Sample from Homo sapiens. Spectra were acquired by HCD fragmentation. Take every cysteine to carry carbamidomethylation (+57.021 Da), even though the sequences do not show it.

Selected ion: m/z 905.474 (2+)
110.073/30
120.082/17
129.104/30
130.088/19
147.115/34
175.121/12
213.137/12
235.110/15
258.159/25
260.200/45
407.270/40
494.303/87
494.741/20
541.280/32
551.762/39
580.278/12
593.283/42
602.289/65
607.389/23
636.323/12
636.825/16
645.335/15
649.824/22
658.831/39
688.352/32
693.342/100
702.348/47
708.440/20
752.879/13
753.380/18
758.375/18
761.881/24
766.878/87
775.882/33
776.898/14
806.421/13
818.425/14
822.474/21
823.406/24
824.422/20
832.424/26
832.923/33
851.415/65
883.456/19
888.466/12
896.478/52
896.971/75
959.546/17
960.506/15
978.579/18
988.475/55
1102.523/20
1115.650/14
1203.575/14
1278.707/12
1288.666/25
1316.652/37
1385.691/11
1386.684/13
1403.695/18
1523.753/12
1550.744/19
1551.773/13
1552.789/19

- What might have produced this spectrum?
  RTPGEFYHNTLSFLK
Chance of being right: 99%

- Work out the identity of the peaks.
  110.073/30 immonium H
120.082/17 immonium F
129.104/30 y1-H2O
130.088/19 y1-NH3
147.115/34 y1
175.121/12 ?
213.137/12 ?
235.110/15 internal-SF
258.159/25 b2
260.200/45 y2
407.270/40 y3
494.303/87 y4
494.741/20 b8++
541.280/32 b5
551.762/39 b9++
580.278/12 ?
593.283/42 b10-H2O++
602.289/65 b10++
607.389/23 y5
636.323/12 ?
636.825/16 ?
645.335/15 ?
649.824/22 b11-H2O++
658.831/39 b11++
688.352/32 b6
693.342/100 b12-H2O++
702.348/47 b12++
708.440/20 y6
752.879/13 ?
753.380/18 ?
758.375/18 ?
761.881/24 ?
766.878/87 b13-H2O++
775.882/33 b13++
776.898/14 y13++
806.421/13 ?
818.425/14 y14-H2O++
822.474/21 ?
823.406/24 ?
824.422/20 ?
832.424/26 b14++
832.923/33 b14++ isotope
851.415/65 b7
883.456/19 ?
888.466/12 ?
896.478/52 prec-H2O++
896.971/75 prec-NH3++
959.546/17 y8
960.506/15 ?
978.579/18 ?
988.475/55 b8
1102.523/20 b9
1115.650/14 ?
1203.575/14 b10
1278.707/12 ?
1288.666/25 a11
1316.652/37 b11
1385.691/11 ?
1386.684/13 ?
1403.695/18 b12
1523.753/12 ?
1550.744/19 b13
1551.773/13 ?
1552.789/19 y13

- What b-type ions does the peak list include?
  b2, b5, b6, b7, b8, b9, b10, b11, b12, b13 and b14.